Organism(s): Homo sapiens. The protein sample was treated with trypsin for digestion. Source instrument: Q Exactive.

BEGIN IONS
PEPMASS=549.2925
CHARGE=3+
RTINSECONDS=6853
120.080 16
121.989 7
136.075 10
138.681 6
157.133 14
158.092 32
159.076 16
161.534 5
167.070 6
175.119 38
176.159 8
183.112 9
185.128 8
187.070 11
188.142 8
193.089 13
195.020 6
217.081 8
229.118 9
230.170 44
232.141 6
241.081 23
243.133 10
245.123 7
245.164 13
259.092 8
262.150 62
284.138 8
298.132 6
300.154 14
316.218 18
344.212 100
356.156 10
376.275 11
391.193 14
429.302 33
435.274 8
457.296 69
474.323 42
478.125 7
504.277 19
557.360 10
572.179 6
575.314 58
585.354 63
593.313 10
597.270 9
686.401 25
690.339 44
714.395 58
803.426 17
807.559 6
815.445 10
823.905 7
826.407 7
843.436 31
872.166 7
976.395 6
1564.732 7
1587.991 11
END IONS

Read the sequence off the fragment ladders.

Precursor: m/z 549.2925; charge: 3+; neutral mass: 1644.856 Da.

The y-ion series, read from the C-terminus, with a start of 19.018 (water plus a proton):
y1 175.119: +156.101 = R
y2 262.150: +87.031 = S
y3 391.193: +129.043 = E
y4 504.277: +113.084 = L/I
y5 575.314: +71.037 = A
y6 690.339: +115.025 = D
y7 803.426: +113.087 = L/I
What is left from the last y ion to MH+: 842.44 = a gap, left open

Series: b; read from: N-terminus; start: a proton (1.007):
b1 344.212: +343.205 = N with the terminal +229.16
b2 457.296: +113.084 = L/I
b3 585.354: +128.058 = Q
b4 714.395: +129.041 = E
b5 843.436: +129.041 = E

[+229.1629]-NLQEEIDALESR, calculated mass 1644.852 Da, is the peptide that was matched. These steps cannot tell L from I.

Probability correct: 0.99
Assignments: 175.119 [y1] | 262.150 [y2] | 391.193 [y3] | 504.277 [y4] | 575.314 [y5] | 690.339 [y6] | 803.426 [y7] | 344.212 [b1] | 457.296 [b2] | 585.354 [b3] | 714.395 [b4] | 843.436 [b5] | 158.092 [y1-17] | 245.123 [y2-17] | 826.407 [b5-17] | 316.218 [a1] | 429.302 [a2] | 557.360 [a3] | 686.401 [a4] | 815.445 [a5] | 157.133 [int. AL-28] | 159.076 [int. DA-28] | 185.128 [int. AL] | 187.070 [int. DA] | 217.081 [int. ES] | 229.118 [int. ID] | 241.081 [int. EE-18] | 243.133 [int. EI] | 259.092 [int. EE] | 300.154 [int. IDA] | 230.170 [cleaved tag]